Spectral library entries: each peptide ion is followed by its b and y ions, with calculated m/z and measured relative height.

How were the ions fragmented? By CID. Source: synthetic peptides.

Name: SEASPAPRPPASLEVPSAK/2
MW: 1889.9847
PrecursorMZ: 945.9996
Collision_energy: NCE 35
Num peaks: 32
375.151 2 b4
402.235 46 y4
501.303 15 y5
543.241 1 b6
574.788 3 b12++
630.346 4 y6
631.330 1 b13++
674.883 4 y13++
695.852 10 b14++
743.430 2 y7
745.386 10 b15++
758.928 19 y15++
793.912 1 b16++
796.395 8 b8
802.444 9 y16++
830.462 3 y8
837.962 25 y17++
893.448 6 b9
901.499 9 y9
902.484 13 y18++
990.500 1 b10
1061.537 3 b11
1095.604 8 y11
1148.569 1 b12
1251.706 1 y12
1261.654 5 b13
1348.758 5 y13
1390.696 43 b14
1489.765 100 b15
1516.848 3 y15
1673.849 3 b17
1744.886 3 b18

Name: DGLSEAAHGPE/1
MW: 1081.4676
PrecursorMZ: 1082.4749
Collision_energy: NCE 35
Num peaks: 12
439.194 30 y4
510.231 10 y5
573.251 3 b6
581.268 11 y6
644.289 9 b7
710.310 5 y7
781.348 100 b8
797.342 9 y8
838.369 91 b9
910.427 3 y9
935.422 13 b10
967.448 68 y10

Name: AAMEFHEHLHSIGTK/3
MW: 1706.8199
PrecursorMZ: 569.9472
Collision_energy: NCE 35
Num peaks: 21
321.682 3 y6++
378.224 3 y7++
446.754 3 y8++
477.200 5 b8++
505.298 6 y5
511.275 6 y9++
533.742 2 b9++
550.233 5 b5
579.804 9 y10++
602.272 3 b10++
642.357 6 y6
645.788 2 b11++
653.339 33 y11++
687.292 3 b6
717.860 42 y12++
730.841 5 b13++
755.441 3 y7
781.364 3 b14++
783.380 100 y13++
818.899 12 y14++
953.393 2 b8

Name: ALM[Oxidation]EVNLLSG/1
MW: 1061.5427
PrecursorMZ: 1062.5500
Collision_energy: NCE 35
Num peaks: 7
461.206 2 b4
560.275 6 b5
674.318 6 b6
787.402 50 b7
878.429 2 y8
900.486 100 b8
987.518 55 b9

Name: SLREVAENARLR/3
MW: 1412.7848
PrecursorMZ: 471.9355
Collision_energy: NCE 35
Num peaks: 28
175.119 17 y1
201.123 8 b2
243.637 2 b4++
258.174 8 y4++
288.203 16 y2
293.171 2 b5++
315.196 100 y5++
328.690 1 b6++
357.224 11 b3
379.717 6 y6++
415.236 24 y7++
444.304 8 y3
450.233 24 b8++
464.770 32 y8++
486.267 13 b4
515.341 3 y4
529.291 58 y9++
563.802 53 b10++
585.336 19 b5
607.342 7 y10++
620.344 9 b11++
629.384 34 y5
656.373 27 b6
758.427 3 y6
785.415 37 b7
829.464 1 y7
899.458 3 b8
970.495 1 b9

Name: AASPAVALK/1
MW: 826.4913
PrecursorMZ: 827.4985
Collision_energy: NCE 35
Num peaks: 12
260.197 2 y2
327.166 8 b4
331.234 23 y3
398.203 11 b5
430.302 19 y4
497.272 33 b6
501.340 3 y5
568.309 47 b7
598.392 100 y6
681.393 52 b8
685.424 39 y7
756.461 2 y8

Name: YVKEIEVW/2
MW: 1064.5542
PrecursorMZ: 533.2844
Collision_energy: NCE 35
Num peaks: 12
205.097 41 y1
263.139 11 b2
304.166 15 y2
391.234 1 b3
431.239 5 b7++
433.208 6 y3
520.277 2 b4
633.361 13 b5
675.335 3 y5
762.403 22 b6
803.430 38 y6
861.472 100 b7

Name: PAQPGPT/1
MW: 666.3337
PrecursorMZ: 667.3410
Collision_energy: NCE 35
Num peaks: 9
217.118 12 y2
274.140 5 y3
297.156 15 b3
371.193 100 y4
394.208 2 b4
451.230 7 b5
499.251 11 y5
548.283 2 b6
570.288 2 y6

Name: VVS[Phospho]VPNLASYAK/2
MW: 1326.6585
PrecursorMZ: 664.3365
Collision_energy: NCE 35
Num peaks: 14
199.144 4 b2
366.142 4 b3
381.213 2 y3
432.235 4 y8++
465.211 2 b4
468.245 8 y4
539.282 6 y5
565.268 6 y10++
652.366 3 y6
766.409 3 y7
863.462 100 y8
962.531 5 y9
1129.529 18 y10
1181.560 1 b11

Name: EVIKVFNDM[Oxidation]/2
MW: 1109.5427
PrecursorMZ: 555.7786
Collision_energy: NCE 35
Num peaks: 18
166.053 7 y1
229.118 10 b2
281.080 28 y2
342.202 7 b3
395.123 100 y3
441.723 20 y7++
470.297 15 b4
473.256 3 b8++
491.257 6 y8++
542.192 76 y4
569.366 12 b5
641.260 70 y5
716.434 26 b6
769.355 61 y6
830.477 11 b7
882.439 30 y7
945.504 15 b8
981.507 6 y8

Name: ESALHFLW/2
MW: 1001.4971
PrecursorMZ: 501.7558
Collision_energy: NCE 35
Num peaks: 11
205.097 100 y1
318.181 15 y2
343.169 3 b6++
399.711 33 b7++
437.235 2 y7++
465.250 8 y3
602.309 8 y4
685.330 3 b6
715.393 3 y5
786.430 5 y6
798.414 52 b7

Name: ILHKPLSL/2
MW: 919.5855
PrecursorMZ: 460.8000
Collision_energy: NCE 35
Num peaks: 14
219.134 3 y2
227.175 6 b2
347.716 100 y6++
351.737 2 b6++
364.234 9 b3
395.253 11 b7++
404.258 26 y7++
429.271 7 y4
492.329 2 b4
557.366 13 y5
694.425 32 y6
702.466 4 b6
789.498 2 b7
807.509 2 y7